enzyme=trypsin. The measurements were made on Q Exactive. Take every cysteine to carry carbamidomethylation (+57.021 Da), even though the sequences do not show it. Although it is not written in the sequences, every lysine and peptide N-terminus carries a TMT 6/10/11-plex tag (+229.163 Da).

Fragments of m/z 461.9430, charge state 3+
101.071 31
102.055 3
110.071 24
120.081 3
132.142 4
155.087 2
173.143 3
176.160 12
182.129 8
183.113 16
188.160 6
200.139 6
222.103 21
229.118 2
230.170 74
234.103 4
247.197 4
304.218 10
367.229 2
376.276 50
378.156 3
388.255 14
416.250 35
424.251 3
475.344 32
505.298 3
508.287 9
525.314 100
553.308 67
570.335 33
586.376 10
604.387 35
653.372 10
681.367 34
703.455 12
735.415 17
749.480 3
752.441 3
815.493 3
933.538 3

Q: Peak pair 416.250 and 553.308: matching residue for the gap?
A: The residue mass of histidine (H) is 137.059, which matches the gap of 137.058.

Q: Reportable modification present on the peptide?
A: No reportable modification.

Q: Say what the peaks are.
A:
a2	525.314
cleaved tag	230.170
b2	553.308
y1	376.276
b1	416.250
y3	604.387
b3	681.367
y2	475.344
Q immonium	101.071
H immonium	110.071
a1	388.255
y4	703.455
y3-H2O	586.376
a3	653.372
E immonium	102.055
int(VE)	229.118

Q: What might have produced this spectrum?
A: WHQVEVK
Probability correct: 0.99

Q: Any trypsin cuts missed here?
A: No site was missed.

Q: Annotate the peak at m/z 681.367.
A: The signal at m/z 681.367 corresponds to b3, namely the first 3 residues (WHQ), charge 1+.

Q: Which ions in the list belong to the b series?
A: b1, b2 and b3.